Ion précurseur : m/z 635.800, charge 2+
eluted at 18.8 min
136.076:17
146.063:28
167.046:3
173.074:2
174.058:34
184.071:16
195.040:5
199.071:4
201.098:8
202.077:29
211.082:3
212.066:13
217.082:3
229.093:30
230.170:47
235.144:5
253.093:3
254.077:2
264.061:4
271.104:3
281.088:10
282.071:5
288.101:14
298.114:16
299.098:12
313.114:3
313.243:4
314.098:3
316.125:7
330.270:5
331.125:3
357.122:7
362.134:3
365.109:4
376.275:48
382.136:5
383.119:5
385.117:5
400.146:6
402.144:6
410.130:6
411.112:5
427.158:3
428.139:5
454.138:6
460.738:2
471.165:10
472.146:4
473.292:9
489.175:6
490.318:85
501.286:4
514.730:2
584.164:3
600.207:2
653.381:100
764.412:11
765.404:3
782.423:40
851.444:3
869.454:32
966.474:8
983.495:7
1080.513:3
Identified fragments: 376.28 y1 +K[+229.1629], 490.32 y2 +N, 653.38 y3 +Y, 782.42 y4 +E, 869.45 y5 +S, 983.50 y6 +N, 174.06 b1 +[+42.0106]-M, 288.10 b2 +N, 402.14 b3 +N, 489.18 b4 +S, 473.29 y2-NH3, 764.41 y4-H2O, 765.40 y4-NH3, 851.44 y5-H2O, 966.47 y6-NH3, 1080.51 y7-NH3, 385.12 b3-NH3, 471.17 b4-H2O, 472.15 b4-NH3, 600.21 b5-H2O, 146.06 a1, 199.07 int(SE-H2O), 201.10 int(NN-CO), 217.08 int(SE), 229.09 int(NN), 298.11 int(NNS-H2O), 313.11 int(NSE-H2O), 316.13 int(NNS), 331.13 int(NSE), 136.08 imm Y, 230.17 whole tag
Match: [+42.0106]-MNNSEYNK[+229.1629]
ID confidence: 99%
Modifications: acetylation on the N-terminus and a TMT 6/10/11-plex tag on K8; Molecular formula: C50[13C]4H84N13[15N]O19S; Matched intensity: 76%; Cleavages seen: 7 of 7; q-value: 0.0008; Observed mass: 1269.585 Da; Residues the ladder does not order: none

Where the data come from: Taxon: Chryseobacterium sp. P567. Sample conditions: strain: WX1; material: cells; time: 24 h; medium: doxycycline degradation medium. The proteins had been digested by trypsin. For these measurements the instrument was Orbitrap Exploris 480 and fragmentation was done by HCD.